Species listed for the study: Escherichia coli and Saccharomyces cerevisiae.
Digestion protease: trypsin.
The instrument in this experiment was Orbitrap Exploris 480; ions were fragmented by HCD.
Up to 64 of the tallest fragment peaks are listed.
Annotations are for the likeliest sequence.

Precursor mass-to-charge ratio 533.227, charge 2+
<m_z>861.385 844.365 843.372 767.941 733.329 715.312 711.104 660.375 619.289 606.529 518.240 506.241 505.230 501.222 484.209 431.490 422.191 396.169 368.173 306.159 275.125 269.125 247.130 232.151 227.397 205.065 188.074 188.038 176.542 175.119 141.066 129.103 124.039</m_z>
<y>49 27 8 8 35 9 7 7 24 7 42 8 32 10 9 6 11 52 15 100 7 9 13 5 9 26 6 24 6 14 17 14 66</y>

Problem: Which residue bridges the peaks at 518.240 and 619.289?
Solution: A residue mass of 101.048, that of threonine (T), matches the observed gap of 101.049.

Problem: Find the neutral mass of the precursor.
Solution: In daltons, 1064.439, from (m/z − 1.00728) × 2.

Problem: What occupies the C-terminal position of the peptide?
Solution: The residue is arginine (R).

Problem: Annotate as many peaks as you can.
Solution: 141.066 [b2-CH4SO]; 175.119 [y1]; 205.065 [b2]; 269.125 [b3-CH4SO]; 306.159 [y2]; 422.191 [y7-H2O++]; 518.240 [y4]; 619.289 [y5]; 715.312 [y6-H2O]; 733.329 [y6]; 843.372 [y7-H2O]; 844.365 [y7-NH3]; 861.385 [y7]

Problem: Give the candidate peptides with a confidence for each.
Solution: GM[Oxidation]QNTPDMR
Estimated probability: 0.99